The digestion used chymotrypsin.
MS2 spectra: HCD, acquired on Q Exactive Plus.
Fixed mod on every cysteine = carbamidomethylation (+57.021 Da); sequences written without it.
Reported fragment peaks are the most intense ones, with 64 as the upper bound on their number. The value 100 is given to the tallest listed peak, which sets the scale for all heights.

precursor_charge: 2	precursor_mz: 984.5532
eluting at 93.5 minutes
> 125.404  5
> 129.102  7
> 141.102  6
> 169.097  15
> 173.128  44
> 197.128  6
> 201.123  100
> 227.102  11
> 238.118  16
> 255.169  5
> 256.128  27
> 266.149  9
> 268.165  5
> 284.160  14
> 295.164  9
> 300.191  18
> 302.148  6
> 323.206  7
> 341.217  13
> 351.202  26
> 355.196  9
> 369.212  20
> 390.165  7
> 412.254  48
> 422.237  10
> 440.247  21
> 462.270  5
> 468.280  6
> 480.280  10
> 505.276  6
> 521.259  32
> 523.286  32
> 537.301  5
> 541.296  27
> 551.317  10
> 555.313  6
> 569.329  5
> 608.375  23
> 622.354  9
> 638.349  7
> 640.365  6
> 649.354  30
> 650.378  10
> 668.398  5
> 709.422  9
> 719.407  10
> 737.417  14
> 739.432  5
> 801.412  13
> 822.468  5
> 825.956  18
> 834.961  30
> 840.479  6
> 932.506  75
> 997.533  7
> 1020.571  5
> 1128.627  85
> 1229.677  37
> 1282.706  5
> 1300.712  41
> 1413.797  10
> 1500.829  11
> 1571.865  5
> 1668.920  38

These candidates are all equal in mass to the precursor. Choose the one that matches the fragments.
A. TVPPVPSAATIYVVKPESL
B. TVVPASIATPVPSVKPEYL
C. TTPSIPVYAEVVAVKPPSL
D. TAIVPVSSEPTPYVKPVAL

Chosen: B (TVVPASIATPVPSVKPEYL).

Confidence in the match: very strong
Peak assignments: 141.102 is internal PA-CO, 169.097 is internal PA, 173.128 is a_2, 197.128 is internal VP, 201.123 is b_2, 227.102 is internal PE, 238.118 is internal PAS-H2O, 256.128 is internal PAS, 266.149 is internal VPS-H2O, 268.165 is internal VPA, 284.160 is internal VPS, 295.164 is y_2, 300.191 is b_3, 355.196 is internal KPE, 369.212 is internal PASI, 390.165 is internal PEY, 412.254 is internal PSVK, 440.247 is internal PASIA, 468.280 is b_5, 480.280 is internal PVPSV, 521.259 is y_4, 537.301 is b_6-H2O, 541.296 is internal PASIAT, 555.313 is b_6, 608.375 is internal PVPSVK, 638.349 is internal PSVKPE, 649.354 is y_5, 668.398 is b_7, 739.432 is b_8, 822.468 is b_9-H2O, 825.956 is y_16-H2O++, 834.961 is y_16++, 840.479 is b_9, 932.506 is y_8, 1128.627 is y_10, 1229.677 is y_11, 1282.706 is y_12-H2O, 1300.712 is y_12, 1413.797 is y_13, 1500.829 is y_14, 1571.865 is y_15, 1668.920 is y_16